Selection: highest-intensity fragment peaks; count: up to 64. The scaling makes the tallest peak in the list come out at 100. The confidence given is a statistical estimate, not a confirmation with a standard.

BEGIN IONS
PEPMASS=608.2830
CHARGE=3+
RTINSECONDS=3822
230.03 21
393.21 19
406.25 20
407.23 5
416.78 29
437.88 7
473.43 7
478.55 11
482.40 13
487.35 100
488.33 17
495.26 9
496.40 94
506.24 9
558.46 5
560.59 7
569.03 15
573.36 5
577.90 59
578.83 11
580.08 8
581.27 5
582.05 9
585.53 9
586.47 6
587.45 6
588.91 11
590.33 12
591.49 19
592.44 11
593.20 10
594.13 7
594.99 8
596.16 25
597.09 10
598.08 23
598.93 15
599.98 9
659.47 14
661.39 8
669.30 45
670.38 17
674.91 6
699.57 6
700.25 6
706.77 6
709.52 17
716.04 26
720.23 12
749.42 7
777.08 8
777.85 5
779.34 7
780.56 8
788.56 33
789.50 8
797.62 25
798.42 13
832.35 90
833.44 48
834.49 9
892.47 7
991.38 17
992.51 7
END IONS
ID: GSFNPSASGSVYYIYPN (99%)
PTMs: none
Calculated monoisotopic mass: 1821.8210 Da
Bond coverage: 9 of 16
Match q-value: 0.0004
Assignments: 230.03 y2, 393.21 y3, 406.25 b4, 407.23 b4 13C, 437.88 b10-H2O^2, 487.35 b11-H2O^2, 496.40 b11^2, 506.24 y4, 577.90 b12^2, 590.33 b6, 659.47 b13^2, 661.39 b7, 669.30 y5, 670.38 y5 13C, 706.77 b14-H2O^2, 716.04 b14^2, 788.56 b15-H2O^2, 797.62 b15^2, 832.35 y6, 833.44 y6 13C, 892.47 b10, 991.38 b11, 992.51 b11 13C

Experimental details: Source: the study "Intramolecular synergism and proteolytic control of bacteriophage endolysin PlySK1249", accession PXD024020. The study covers Streptococcus agalactiae FSL S3-026 and Streptococcus dysgalactiae subsp. equisimilis SK1249. For digestion, trypsin was used. Expect fragment mass errors of up to 0.5 m/z.